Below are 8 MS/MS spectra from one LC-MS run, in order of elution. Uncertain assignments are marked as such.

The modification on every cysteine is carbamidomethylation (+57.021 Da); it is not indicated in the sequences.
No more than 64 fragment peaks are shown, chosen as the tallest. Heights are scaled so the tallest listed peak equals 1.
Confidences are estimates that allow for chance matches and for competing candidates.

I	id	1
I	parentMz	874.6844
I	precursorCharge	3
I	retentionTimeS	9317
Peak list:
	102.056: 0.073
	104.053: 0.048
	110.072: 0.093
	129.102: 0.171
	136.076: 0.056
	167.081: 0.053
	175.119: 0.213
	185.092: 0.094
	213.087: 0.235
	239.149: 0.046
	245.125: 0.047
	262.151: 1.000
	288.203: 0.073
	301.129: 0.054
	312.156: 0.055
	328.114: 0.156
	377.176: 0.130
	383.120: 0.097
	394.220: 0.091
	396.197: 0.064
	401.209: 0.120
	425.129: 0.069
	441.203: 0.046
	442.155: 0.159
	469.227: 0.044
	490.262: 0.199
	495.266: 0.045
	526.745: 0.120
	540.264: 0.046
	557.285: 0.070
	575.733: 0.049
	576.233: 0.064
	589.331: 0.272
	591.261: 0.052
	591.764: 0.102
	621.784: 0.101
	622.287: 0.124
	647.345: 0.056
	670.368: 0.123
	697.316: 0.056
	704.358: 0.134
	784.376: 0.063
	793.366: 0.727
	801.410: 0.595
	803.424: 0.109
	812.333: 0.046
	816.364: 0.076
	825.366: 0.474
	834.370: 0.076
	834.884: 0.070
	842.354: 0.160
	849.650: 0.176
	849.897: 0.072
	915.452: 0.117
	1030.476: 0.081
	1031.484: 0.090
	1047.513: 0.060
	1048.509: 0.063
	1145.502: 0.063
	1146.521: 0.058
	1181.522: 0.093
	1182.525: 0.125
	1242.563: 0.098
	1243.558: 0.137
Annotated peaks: {"imm E": 102.056, "imm M": 104.053, "imm Y": 136.076, "y1": 175.119, "y2-NH3": 245.125, "y2": 262.151, "b6-NH3 2+": 301.129, "y3": 377.176, "b11 2+": 591.261, "b11 2+ isotope": 591.764, "b10-CH4SO": 1030.476, "b10-CH4SO isotope": 1031.484, "b11": 1181.522, "b11 isotope": 1182.525}
Likeliest peptide: SRASTDVEM(+15.99)TSSAYRDTSDS(+79.97)DSR with an M+2 precursor
Certainty: 25%
Not ruled out: SRASTDVEM(+15.99)TSSAYRDTS(+79.97)DSDSR with an M+2 precursor, probability 5%; something unlisted, probability 70%
The peaks do not settle the modification site.
Precursor neutral mass: 2621.031 Da (M+2 peak)

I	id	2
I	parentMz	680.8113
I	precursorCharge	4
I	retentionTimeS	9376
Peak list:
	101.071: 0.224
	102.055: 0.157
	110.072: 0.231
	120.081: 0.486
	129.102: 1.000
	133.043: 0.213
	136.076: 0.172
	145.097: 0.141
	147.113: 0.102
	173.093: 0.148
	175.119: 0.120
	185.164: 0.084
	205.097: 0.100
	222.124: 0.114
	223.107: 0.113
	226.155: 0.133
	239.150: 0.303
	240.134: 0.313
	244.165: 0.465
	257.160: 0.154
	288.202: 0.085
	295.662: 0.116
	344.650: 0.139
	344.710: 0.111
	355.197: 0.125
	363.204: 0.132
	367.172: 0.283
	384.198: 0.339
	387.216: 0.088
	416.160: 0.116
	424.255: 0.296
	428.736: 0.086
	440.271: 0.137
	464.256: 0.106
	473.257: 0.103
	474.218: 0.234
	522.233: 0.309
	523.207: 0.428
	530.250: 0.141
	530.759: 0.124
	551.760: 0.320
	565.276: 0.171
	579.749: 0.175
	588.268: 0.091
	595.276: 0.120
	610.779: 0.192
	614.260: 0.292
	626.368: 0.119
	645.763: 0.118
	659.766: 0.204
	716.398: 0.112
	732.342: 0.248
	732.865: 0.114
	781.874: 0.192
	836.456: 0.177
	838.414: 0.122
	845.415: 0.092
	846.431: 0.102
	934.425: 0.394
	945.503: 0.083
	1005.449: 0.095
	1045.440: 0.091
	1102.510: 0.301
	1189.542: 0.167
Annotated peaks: {"imm E": 102.055, "imm H": 110.072, "imm F": 120.081, "y1-H2O": 129.102, "imm C(cam)": 133.043, "y1": 147.113, "b7-H3PO4 2+": 367.172, "b4-H3PO4": 384.198, "b7 2+": 416.160, "y3": 440.271, "b9-H3PO4 2+": 474.218, "b9 2+": 523.207, "b10-H3PO4 2+": 530.759, "y8 2+": 551.760, "b10 2+": 579.749, "y9 2+": 595.276, "b11-H3PO4 2+": 610.779, "b11 2+": 659.766, "y6": 845.415, "y7": 1005.449, "y8": 1102.510, "y9": 1189.542}
Likeliest peptide: RSAS(+79.97)PHDVDLCLVSPCEFEHRK with an M+1 precursor
Certainty: 80%
Not ruled out: RS(+79.97)ASPHDVDLCLVSPCEFEHRK with an M+1 precursor, probability 20%
The peaks do not settle the modification site.
Taxon: Homo sapiens | Precursor neutral mass: 2719.216 Da (M+1 peak)

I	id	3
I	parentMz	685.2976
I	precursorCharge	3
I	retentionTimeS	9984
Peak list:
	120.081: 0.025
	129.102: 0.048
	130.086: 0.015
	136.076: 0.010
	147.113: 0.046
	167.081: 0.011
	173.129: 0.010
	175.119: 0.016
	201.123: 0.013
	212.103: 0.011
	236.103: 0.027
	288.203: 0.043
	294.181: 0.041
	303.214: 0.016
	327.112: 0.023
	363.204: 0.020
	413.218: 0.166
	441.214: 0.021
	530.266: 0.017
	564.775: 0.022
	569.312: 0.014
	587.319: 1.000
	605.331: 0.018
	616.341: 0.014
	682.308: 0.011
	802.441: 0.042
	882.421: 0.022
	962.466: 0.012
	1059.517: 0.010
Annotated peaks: {"y1-H2O": 129.102, "y1-NH3": 130.086, "imm Y": 136.076, "y1": 147.113, "y5": 682.308, "y7": 882.421}
Likeliest peptide: TGSNIS(+79.97)GASSDISLDEQYK with an M+2 precursor
Certainty: 10%
Not ruled out: TGSNISGAS(+79.97)SDISLDEQYK with an M+2 precursor, probability 10%; TGSNISGASS(+79.97)DISLDEQYK with an M+2 precursor, probability 10%; TGS(+79.97)NISGASSDISLDEQYK with an M+2 precursor, probability 10%; something unlisted, probability 60%
The peaks do not settle the modification site.
Precursor neutral mass: 2052.871 Da (M+2 peak)

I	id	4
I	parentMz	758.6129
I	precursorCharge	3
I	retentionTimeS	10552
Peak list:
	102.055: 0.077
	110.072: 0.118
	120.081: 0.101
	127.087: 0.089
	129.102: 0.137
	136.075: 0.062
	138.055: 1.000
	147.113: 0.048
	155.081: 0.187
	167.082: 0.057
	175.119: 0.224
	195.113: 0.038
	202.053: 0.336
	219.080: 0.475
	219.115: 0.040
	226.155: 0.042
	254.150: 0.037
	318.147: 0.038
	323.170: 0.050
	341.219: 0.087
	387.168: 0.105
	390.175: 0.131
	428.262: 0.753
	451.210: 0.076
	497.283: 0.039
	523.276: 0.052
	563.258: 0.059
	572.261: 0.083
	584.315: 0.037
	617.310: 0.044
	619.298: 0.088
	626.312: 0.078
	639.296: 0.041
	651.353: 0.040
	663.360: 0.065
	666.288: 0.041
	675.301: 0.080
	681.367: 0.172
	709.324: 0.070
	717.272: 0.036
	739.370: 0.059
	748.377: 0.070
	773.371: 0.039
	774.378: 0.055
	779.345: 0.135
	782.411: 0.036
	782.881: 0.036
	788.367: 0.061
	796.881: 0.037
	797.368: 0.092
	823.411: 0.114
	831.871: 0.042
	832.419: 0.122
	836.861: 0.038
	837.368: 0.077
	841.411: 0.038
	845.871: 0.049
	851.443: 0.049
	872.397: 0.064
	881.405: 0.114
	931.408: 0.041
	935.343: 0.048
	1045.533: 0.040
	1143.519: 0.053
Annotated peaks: {"imm H": 110.072, "imm F": 120.081, "b2-CH4SO": 155.081, "y1": 175.119, "b2": 219.080, "b3-CH4SO": 254.150, "b3": 318.147, "b4-H3PO4": 387.168, "y7 2+": 390.175, "y4": 428.262, "y5-H3PO4": 497.283, "y11-H3PO4 2+": 572.261, "y6-H3PO4": 584.315, "y7-H3PO4": 681.367, "y7": 779.345, "y8-H3PO4": 782.411, "b8-H3PO4": 935.343, "y11-H3PO4": 1143.519}
Likeliest peptide: AM(+15.99)VS(+79.97)PFHS(+79.97)PPS(+79.97)TPSS(+79.97)PGVR
Certainty: 60%
Not ruled out: AM(+15.99)VS(+79.97)PFHS(+79.97)PPST(+79.97)PSS(+79.97)PGVR, probability 25%
The peaks do not settle the modification site.
Taxon: Homo sapiens | Precursor neutral mass: 2272.817 Da

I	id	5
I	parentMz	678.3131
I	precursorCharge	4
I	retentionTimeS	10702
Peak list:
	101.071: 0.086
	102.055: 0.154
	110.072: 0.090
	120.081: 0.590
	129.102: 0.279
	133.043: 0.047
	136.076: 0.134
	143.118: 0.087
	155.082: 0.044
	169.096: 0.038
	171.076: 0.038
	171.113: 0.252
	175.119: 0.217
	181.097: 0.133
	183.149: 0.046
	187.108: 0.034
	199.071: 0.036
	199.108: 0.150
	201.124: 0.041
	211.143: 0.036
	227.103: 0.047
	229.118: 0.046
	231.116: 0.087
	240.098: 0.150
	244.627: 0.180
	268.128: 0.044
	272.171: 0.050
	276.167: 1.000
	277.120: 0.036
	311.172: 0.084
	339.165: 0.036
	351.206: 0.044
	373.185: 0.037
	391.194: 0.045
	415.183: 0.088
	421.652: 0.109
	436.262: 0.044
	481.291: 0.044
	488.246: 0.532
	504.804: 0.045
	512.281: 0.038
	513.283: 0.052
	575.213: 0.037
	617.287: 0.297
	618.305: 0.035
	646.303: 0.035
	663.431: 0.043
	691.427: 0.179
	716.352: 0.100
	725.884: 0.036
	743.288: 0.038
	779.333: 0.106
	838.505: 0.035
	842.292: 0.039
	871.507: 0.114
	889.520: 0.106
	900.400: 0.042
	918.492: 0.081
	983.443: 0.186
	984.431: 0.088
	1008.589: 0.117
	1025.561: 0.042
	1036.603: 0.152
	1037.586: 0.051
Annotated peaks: {"imm E": 102.055, "imm F": 120.081, "imm C(cam)": 133.043, "a2": 143.118, "internal-GP": 155.082, "b2": 171.113, "y1": 175.119, "internal-PT-H2O": 181.097, "internal-PL-CO": 183.149, "internal-PT": 199.108, "internal-VE-CO": 201.124, "internal-PL": 211.143, "internal-EP": 227.103, "internal-VE": 229.118, "y4 2+": 244.627, "y2": 276.167, "y3-H2O": 373.185, "y3": 391.194, "internal-PTSE": 415.183, "b9-H2O 2+": 436.262, "b5": 481.291, "y4": 488.246, "internal-PTSEC": 575.213, "y5": 617.287, "a7": 663.431, "b7": 691.427, "y6": 716.352, "b14 2+": 725.884, "b9-H2O": 871.507, "b9": 889.520, "y8-H3PO4": 900.400, "b10": 1036.603}
Likeliest peptide: LGPGRPLPTFPTSECTS(+79.97)DVEPDTR with an M+1 precursor
Certainty: 85%
Not ruled out: LGPGRPLPTFPTSECT(+79.97)SDVEPDTR with an M+1 precursor, probability 10%
The peaks do not settle the modification site.
Elemental formula: C112H178N31O43PS | Theoretical neutral mass: 2708.2153 Da | Explained intensity: 68% | Taxon: Homo sapiens | Precursor neutral mass: 2709.223 Da (M+1 peak)

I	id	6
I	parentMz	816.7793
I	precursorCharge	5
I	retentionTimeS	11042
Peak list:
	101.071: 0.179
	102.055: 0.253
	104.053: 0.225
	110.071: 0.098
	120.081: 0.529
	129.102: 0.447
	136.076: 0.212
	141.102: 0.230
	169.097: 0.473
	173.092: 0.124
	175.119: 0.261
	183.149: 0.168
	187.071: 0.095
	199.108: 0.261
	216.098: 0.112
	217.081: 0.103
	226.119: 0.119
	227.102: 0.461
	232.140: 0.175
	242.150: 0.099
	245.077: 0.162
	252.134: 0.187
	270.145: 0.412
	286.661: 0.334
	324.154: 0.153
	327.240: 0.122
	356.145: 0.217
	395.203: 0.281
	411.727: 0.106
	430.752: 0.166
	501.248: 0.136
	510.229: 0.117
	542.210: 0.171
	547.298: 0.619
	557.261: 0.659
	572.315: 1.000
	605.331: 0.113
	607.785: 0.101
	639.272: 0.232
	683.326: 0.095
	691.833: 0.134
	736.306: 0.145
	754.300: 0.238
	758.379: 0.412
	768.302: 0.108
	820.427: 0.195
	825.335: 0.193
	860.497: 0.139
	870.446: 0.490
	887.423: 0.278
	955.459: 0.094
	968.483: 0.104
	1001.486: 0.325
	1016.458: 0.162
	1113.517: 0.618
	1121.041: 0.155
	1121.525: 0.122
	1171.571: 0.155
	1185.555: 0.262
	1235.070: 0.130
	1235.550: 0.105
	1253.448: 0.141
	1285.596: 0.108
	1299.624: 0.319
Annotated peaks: {"imm Q": 101.071, "imm E": 102.055, "imm M": 104.053, "imm F": 120.081, "imm Y": 136.076, "internal-PA-CO": 141.102, "internal-PA": 169.097, "internal-AT": 173.092, "y1": 175.119, "internal-EG": 187.071, "internal-TP": 199.108, "internal-DE-CO": 217.081, "internal-QP": 226.119, "internal-PE": 227.102, "internal-DE": 245.077, "internal-PAT-H2O": 252.134, "internal-PAT": 270.145, "y5 2+": 286.661, "internal-PPE": 324.154, "internal-PEE": 356.145, "b8 2+": 501.248, "internal-PEEGE": 542.210, "b4": 547.298, "y10 2+": 557.261, "y5": 572.315, "y11 2+": 607.785, "y13 2+": 691.833, "y7": 758.379, "b7": 870.446, "y8": 887.423, "b8": 1001.486, "y9": 1016.458, "y10": 1113.517, "b19-H3PO4 2+": 1121.041, "b20-H3PO4 2+": 1185.555, "y12": 1285.596}
Likeliest peptide: RYVQPPEMIGPMRPEQFS(+79.97)DEVEPATPEEGEPATQR with an M+2 precursor
Certainty: 99%
Elemental formula: C172H266N47O62PS2 | Theoretical neutral mass: 4076.8285 Da | Explained intensity: 70% | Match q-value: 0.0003 | Precursor neutral mass: 4078.860 Da (M+2 peak)

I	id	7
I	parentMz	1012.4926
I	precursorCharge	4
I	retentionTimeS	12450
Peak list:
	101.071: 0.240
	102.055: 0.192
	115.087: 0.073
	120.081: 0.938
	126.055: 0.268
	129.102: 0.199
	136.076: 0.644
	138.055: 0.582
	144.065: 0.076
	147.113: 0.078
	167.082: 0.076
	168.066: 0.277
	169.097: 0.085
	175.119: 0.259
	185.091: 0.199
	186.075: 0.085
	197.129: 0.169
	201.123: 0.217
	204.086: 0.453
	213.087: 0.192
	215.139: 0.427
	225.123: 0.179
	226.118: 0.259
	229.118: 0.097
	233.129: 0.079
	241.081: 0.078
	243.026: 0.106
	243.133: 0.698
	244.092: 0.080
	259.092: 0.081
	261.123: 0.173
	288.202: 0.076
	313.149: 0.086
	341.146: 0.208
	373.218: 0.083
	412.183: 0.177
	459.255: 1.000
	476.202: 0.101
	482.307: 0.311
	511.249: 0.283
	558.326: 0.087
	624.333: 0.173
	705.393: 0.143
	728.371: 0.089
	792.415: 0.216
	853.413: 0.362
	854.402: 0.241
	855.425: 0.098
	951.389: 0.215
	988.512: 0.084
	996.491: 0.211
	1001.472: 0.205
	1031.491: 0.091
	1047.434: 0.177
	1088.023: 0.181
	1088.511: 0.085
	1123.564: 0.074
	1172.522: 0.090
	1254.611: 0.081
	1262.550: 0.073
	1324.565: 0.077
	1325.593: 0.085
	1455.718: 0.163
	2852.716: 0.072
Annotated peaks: {"imm Q": 101.071, "a1": 102.055, "imm F": 120.081, "y1-H2O": 129.102, "y1": 147.113, "a2": 215.139, "b2-H2O": 225.123, "b2": 243.133, "internal-PSQ": 313.149, "internal-PDQ": 341.146, "internal-PDQA": 412.183, "y4": 459.255, "internal-PDQAV": 511.249, "y5": 558.326, "internal-PDQAVI": 624.333, "y6": 705.393, "y7": 792.415, "y19 2+": 996.491, "y21-H3PO4 2+": 1088.023, "y22-H3PO4 2+": 1123.564, "y22 2+": 1172.522, "b12": 1254.611}
Likeliest peptide: ELVPDQAVISDSTFSLANS(+79.97)PGSESVTKDDALSFVPSQK with an M+1 precursor
Certainty: 85%
Not ruled out: something unlisted, probability 15%
Elemental formula: C172H274N43O67P | Theoretical neutral mass: 4044.9093 Da | Explained intensity: 45% | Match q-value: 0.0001 | Taxon: Homo sapiens | Precursor neutral mass: 4045.941 Da (M+1 peak)

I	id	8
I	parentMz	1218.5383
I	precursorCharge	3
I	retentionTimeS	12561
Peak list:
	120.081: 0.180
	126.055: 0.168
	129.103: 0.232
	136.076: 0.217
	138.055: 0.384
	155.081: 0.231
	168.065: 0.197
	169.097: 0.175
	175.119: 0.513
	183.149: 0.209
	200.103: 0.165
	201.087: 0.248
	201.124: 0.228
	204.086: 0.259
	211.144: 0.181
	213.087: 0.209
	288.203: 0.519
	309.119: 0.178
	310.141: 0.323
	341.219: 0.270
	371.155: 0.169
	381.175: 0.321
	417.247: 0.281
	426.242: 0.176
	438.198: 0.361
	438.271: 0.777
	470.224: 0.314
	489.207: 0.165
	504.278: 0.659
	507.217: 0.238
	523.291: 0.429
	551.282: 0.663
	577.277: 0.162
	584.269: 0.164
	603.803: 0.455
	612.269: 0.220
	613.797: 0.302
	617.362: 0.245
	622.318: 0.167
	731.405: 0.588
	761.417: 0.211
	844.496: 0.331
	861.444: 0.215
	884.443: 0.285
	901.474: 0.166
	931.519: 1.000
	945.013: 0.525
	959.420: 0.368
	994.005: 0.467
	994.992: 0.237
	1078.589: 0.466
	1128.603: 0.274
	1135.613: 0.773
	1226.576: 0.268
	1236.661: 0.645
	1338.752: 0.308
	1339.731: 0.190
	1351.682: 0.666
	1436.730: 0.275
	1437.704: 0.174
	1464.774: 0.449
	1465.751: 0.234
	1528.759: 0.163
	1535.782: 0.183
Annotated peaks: {"imm F": 120.081, "y1": 175.119, "y2": 288.203, "internal-LNL": 341.219, "y3": 417.247, "y4": 504.278, "b7-H3PO4": 612.269, "y5": 617.362, "y6": 731.405, "y7": 844.496, "y8": 931.519, "y9": 1078.589, "y10": 1135.613, "y11": 1236.661, "y12": 1351.682, "y13": 1464.774}
Likeliest peptide: EGAS(+79.97)PTSSSNEDSAANGSAETSALDTGFSLNLSELR with an M+1 precursor
Certainty: 40%
Not ruled out: EGASPTSSSNEDS(+79.97)AANGSAETSALDTGFSLNLSELR with an M+1 precursor, probability 10%; EGASPTSSS(+79.97)NEDSAANGSAETSALDTGFSLNLSELR with an M+1 precursor, probability 10%; EGASPTS(+79.97)SSNEDSAANGSAETSALDTGFSLNLSELR with an M+1 precursor, probability 10%; something unlisted, probability 30%
The peaks do not settle the modification site.
Precursor neutral mass: 3652.593 Da (M+1 peak)

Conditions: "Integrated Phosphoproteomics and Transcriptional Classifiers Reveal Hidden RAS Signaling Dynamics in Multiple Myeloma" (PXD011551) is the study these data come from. This sample is of Homo sapiens origin. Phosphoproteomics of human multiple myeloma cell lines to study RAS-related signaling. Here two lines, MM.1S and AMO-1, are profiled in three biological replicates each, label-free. Conditions of this sample: health: multiple myeloma; strain: AMO-1; extract: phosphopeptide enrichment (Fe3+-IMAC). Proteolytic enzyme: trypsin. Tandem mass spectra were obtained on Q Exactive Plus by means of HCD fragmentation.